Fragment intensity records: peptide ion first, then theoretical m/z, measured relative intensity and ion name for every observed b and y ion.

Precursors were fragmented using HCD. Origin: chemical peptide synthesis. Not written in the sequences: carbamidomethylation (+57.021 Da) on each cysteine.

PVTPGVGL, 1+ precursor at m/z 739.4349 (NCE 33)
189.123	4	y2+
197.128	11	b2+
288.192	6	y3+
298.176	17	b3+
345.213	3	y4+
442.266	100	y5+
452.250	5	b5+
543.314	21	y6+
551.319	7	b6+
608.340	2	b7+

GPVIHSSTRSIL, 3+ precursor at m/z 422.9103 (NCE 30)
132.102	13	y1+
155.081	33	b2+
252.650	3	b5++
254.150	7	b3+
367.234	2	b4+
382.219	2	y7++
450.749	100	y8++
468.257	4	b9++
488.319	3	y4+
507.291	23	y9++
511.773	7	b10++
556.825	44	y10++
589.367	10	y5+
605.351	14	y11++
676.399	29	y6+
763.431	66	y7+
900.490	25	y8+

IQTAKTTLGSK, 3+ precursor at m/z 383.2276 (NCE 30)
147.113	47	y1+
234.145	32	y2+
242.150	36	b2+
291.166	76	y3+
343.198	5	b3+
367.724	34	y7++
403.243	24	y8++
404.250	46	y4+
414.235	3	b4+
453.766	69	y9++
501.285	10	b10++
505.298	49	y5+
517.796	19	y10++
606.346	100	y6+
734.441	49	y7+
805.478	25	y8+
906.525	5	y9+

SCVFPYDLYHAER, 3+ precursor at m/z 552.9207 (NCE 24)
175.119	1	y1+
248.070	34	b2+
347.138	17	b3+
375.199	2	y3+
394.706	1	y6++
494.207	3	b4+
512.258	4	y4+
533.751	3	y8++
582.278	100	y9++
655.812	80	y10++
675.321	5	y5+
705.346	26	y11++
788.405	3	y6+
903.432	4	y7+
1066.495	3	y8+
1163.548	7	y9+

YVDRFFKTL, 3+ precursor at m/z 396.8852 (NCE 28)
132.102	32	y1+
233.150	69	y2+
263.139	6	b2+
361.245	13	y3+
406.245	15	y6++
463.758	75	y7++
508.313	4	y4+
513.293	100	y8++
529.277	4	b8++
534.267	3	b4+
828.404	6	b6+
926.509	6	y7+
956.499	3	b7+

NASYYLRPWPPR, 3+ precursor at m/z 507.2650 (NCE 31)
175.119	5	y1+
186.087	12	b2+
272.172	2	y2+
273.119	2	b3+
369.224	5	y3+
404.732	4	y6++
461.275	14	y7++
542.806	32	y8++
624.338	34	y9++
652.357	10	y5+
667.854	100	y10++
673.338	3	b11++
703.372	17	y11++

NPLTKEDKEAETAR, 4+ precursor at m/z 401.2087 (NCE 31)
174.106	7	y3++
175.119	25	y1+
246.156	43	y2+
277.668	1	b5++
342.190	3	b6++
347.204	100	y3+
402.714	8	y7++
426.235	2	b4+
426.549	3	y11+++
460.228	12	y8++
463.751	2	b8++
464.244	5	y12+++
476.246	28	y4+
496.595	22	y13+++
524.749	10	y9++
528.272	5	b9++
547.283	34	y5+
563.791	5	b10++
588.796	7	y10++
628.312	1	b11++
639.320	20	y11++
676.326	19	y6+
695.862	11	y12++
798.399	2	b7+
804.421	4	y7+
919.448	3	y8+
1048.491	4	y9+

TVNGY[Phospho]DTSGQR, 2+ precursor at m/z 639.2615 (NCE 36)
175.119	23	y1+
201.123	47	b2+
303.178	8	y2+
315.166	6	b3+
360.199	33	y3+
372.188	1	b4+
447.231	42	y4+
482.182	6	y8++
539.203	4	y9++
548.279	64	y5+
663.306	55	y6+
906.335	24	y7+
963.357	71	y8+
1077.400	100	y9+

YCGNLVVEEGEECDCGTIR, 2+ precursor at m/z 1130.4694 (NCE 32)
175.119	10	y1+
324.101	18	b2+
446.272	4	y4+
495.166	16	b4+
606.303	40	y5+
608.250	19	b5+
707.318	11	b6+
721.330	4	y6+
881.360	16	y7+
1010.403	15	y8+
1139.446	9	y9+
1196.467	48	y10+
1325.510	41	y11+
1454.552	66	y12+
1553.621	100	y13+
1652.689	38	y14+
1765.773	4	y15+
1936.838	3	y17+

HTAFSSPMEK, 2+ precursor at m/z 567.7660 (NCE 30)
147.113	37	y1+
239.114	83	b2+
276.155	23	y2+
310.151	4	b3+
364.672	4	b7++
407.196	4	y3+
457.219	4	b4+
504.249	52	y4+
544.251	2	b5+
591.281	12	y5+
631.283	21	b6+
678.313	23	y6+
825.381	31	y7+
859.377	17	b8+
896.418	100	y8+
988.419	19	b9+
997.466	73	y9+

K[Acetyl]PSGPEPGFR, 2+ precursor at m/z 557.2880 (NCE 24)
175.119	7	y1+
268.166	60	b2+
351.682	6	y6++
355.198	30	b3+
379.209	1	y3+
412.219	25	b4+
423.709	6	y8++
472.235	96	y9++
476.262	66	y4+
605.304	1	y5+
638.314	40	b6+
702.357	43	y6+
759.378	42	y7+
792.389	1	b8+
846.410	100	y8+
939.457	5	b9+
943.463	74	y9+

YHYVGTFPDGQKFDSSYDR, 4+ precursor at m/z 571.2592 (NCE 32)
175.119	25	y1+
290.146	6	y2+
301.130	42	b2+
453.209	11	y3+
464.193	35	b3+
472.213	75	y12+++
509.235	13	y8++
540.241	15	y4+
563.261	14	b4+
601.775	43	y10++
620.283	10	b5+
627.273	43	y5+
659.289	45	y11++
703.306	39	b18+++
707.815	100	y12++
721.330	44	b6+
742.300	33	y6+
868.399	13	b7+
889.369	43	y7+
1017.464	19	y8+
1202.544	4	y10+
1317.571	2	y11+

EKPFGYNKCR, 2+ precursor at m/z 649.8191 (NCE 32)
175.119	3	y1+
258.145	2	b2+
399.190	2	y6++
463.245	3	y3+
472.724	9	y7++
521.250	100	y8++
577.287	5	y4+
585.298	9	y9++
740.351	6	y5+
797.372	26	y6+
944.441	17	y7+
1041.493	61	y8+